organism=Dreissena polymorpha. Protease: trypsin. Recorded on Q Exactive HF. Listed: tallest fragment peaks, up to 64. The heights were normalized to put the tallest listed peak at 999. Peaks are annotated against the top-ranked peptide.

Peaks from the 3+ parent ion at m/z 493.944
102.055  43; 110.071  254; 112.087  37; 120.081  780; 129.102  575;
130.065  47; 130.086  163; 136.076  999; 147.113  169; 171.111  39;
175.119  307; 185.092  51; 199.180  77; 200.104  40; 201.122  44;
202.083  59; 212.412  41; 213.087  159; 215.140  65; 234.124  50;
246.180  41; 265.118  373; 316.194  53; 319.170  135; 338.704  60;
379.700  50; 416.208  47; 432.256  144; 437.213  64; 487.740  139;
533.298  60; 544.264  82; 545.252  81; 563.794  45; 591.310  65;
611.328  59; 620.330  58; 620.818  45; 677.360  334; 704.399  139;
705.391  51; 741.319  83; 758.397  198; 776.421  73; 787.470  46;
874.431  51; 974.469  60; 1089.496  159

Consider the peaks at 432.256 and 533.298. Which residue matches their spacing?
Subtraction gives 101.042, which matches the residue mass of threonine (T) (101.048).

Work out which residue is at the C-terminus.
R (arginine).

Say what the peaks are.
y1 +R 175.119; y3 +SG 319.170; y4 +L 432.256; y5 +T 533.298; y6 +S 620.330; y7 +G 677.360; y8 +V 776.421; b2 +LG 171.111; b5 +KEY 591.310; b6 +I 704.399; y8-H2O 758.397; immonium E 102.055; immonium R-NH3 112.087; immonium Y 136.076

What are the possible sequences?
LGKEYIVGSTLSGR, probability 99%